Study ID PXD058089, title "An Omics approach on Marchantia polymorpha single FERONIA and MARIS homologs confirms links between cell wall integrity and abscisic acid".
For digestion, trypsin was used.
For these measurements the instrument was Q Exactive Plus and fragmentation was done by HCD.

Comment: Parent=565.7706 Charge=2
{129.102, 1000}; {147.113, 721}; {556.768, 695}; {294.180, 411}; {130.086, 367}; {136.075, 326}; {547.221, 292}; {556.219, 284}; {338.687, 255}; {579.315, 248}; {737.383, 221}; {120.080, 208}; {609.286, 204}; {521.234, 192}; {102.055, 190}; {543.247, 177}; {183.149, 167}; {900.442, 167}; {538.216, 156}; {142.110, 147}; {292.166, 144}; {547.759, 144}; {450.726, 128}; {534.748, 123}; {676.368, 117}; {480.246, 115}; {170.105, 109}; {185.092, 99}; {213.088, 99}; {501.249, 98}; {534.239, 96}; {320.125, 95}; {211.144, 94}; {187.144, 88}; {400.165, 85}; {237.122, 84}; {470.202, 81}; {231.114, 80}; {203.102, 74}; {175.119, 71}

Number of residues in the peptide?
Number of residues: 9.

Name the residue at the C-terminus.
The residue is lysine (K).

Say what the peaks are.
a1 at 102.055 | immonium F at 120.080 | y1-18 at 129.102 | y1-17 at 130.086 | immonium Y at 136.075 | y1 at 147.113 | a2 at 203.102 | b2-18 at 213.088 | internal YK at 292.166 | y2 at 294.180 | y7^2 at 450.726 | y4 at 480.246 | y8^2 at 501.249 | precursor-18^2 at 556.768 | y5 at 609.286 | y6 at 737.383 | y7 at 900.442

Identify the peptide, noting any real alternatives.
ETYKEGEFK
ID confidence: 99%

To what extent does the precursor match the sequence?
The calculated m/z equals 565.7719; accordingly, the error equals -2.2 ppm.

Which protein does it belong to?
Phospholipase D (AXG93_104s1030, A0A176WTE8), residues 747 to 755 (not unique: other genes encoding it, 1).